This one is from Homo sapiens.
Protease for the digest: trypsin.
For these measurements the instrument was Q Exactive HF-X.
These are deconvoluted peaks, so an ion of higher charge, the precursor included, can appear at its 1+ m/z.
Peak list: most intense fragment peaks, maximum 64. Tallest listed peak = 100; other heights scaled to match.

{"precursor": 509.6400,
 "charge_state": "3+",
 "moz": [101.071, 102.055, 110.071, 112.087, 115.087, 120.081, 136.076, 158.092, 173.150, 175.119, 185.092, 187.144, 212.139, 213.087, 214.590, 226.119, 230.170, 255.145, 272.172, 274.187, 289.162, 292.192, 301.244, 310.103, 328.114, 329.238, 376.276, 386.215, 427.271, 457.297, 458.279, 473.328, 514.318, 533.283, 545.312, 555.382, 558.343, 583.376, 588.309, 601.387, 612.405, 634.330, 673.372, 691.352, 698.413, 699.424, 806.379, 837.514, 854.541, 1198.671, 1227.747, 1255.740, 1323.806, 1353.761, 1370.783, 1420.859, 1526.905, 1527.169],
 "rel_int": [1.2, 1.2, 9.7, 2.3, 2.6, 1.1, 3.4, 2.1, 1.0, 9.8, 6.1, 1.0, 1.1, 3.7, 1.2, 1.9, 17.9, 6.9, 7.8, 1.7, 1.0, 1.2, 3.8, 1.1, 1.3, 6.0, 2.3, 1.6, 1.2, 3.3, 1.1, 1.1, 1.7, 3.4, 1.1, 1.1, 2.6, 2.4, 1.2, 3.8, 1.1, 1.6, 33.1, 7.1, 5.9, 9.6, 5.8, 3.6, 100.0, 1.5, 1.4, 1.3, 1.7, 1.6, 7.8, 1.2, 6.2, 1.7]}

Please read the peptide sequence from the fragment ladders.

The precursor ion (m/z 509.6400, charge 3+) has a neutral mass of 1525.898 Da.

y ladder, read from the C-terminal end, beginning with water plus a proton (19.018):
y1 175.119: +156.101 = R
y2 272.172: +97.053 = P
y ion 854.541: +582.369 = an unread stretch
y ion 1198.671: +344.130 = an unread stretch
MH+ minus the last y ion: 328.23 = V with the terminal +229.16

Starting from a proton (1.007), the b series reads from the N-terminus:
b1 329.238: +328.231 = V with the terminal +229.16
b2 457.297: +128.059 = Q
b3 558.343: +101.046 = T
b4 673.372: +115.029 = D
b ion 1255.740: +582.368 = an unread stretch
Going from the last b ion to the whole peptide (MH+ minus water): 253.15 = possibly P + R (order not shown)

Putting the steps together: (+229.16)-VQTD(582.368 Da)PR. This is not a full sequence.

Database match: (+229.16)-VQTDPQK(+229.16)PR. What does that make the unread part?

PQK(+229.16) weighs 582.369, for the gap of 582.368.
Whole peptide: calculated 1525.898 Da, measured 1525.898.

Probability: 0.99
Peak identities:
101.071  imm(Q)
112.087  imm(R-NH3)
158.092  y1-NH3
175.119  y1
185.092  int. DP-CO
213.087  int. DP
226.119  int. PQ
230.170  tag ion
255.145  y2-NH3
272.172  y2
301.244  a1
329.238  b1
457.297  b2
558.343  b3
583.376  int. PQK(+229.16)
612.405  y3-NH3
673.372  b4
837.514  y5-NH3
854.541  y5
1198.671  y8
1227.747  a7
1255.740  b7
1526.905  precursor